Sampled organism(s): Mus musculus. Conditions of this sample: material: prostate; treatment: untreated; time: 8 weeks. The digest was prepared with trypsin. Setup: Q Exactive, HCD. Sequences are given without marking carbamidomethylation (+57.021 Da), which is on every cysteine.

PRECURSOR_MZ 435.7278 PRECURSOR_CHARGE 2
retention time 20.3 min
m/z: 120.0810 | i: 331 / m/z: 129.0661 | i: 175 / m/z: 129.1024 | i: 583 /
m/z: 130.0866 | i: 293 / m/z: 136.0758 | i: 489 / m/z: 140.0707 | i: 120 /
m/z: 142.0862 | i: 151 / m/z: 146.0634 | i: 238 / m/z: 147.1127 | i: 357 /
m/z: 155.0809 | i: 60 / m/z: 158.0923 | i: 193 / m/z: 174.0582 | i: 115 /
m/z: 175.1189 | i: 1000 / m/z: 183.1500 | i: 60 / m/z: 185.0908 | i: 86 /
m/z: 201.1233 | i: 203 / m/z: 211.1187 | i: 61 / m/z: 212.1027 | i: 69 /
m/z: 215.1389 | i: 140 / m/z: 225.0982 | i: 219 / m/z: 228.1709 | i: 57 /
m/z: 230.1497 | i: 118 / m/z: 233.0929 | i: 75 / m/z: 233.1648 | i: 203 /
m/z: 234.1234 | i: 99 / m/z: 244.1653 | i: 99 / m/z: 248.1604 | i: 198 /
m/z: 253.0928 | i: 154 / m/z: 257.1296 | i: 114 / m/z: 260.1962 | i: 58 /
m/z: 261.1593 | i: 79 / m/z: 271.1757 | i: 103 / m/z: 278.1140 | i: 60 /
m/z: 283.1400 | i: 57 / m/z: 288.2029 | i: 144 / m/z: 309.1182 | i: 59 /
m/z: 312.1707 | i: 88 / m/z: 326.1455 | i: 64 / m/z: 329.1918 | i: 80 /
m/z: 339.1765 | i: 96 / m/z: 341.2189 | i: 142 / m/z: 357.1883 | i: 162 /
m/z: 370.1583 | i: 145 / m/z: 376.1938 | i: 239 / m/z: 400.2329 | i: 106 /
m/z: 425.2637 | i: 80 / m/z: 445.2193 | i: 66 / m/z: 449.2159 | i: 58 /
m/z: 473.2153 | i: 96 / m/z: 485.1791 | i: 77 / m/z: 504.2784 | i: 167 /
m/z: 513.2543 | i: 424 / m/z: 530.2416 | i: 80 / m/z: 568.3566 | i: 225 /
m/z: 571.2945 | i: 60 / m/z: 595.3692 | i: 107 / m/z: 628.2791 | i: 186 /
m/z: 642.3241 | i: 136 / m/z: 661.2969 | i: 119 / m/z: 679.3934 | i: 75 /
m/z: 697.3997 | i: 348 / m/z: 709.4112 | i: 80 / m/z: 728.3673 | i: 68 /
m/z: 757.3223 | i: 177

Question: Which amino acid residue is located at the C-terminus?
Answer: That is lysine (K).

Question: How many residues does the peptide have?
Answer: Peptide length = 7 residues.

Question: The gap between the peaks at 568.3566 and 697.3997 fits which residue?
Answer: The gap equals 129.0431 and corresponds to glutamate (E), which has a residue mass of 129.0426.

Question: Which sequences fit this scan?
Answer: (ac)-MEARPPK [very strong]

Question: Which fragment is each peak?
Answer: {"129.1024": "y1-H2O+", "130.0866": "y1-NH3+", "146.0634": "a1+", "147.1127": "y1+", "174.0582": "b1+", "244.1653": "y2+", "341.2189": "y3+", "530.2416": "b4+", "568.3566": "y5+", "679.3934": "y6-H2O+", "697.3997": "y6+"}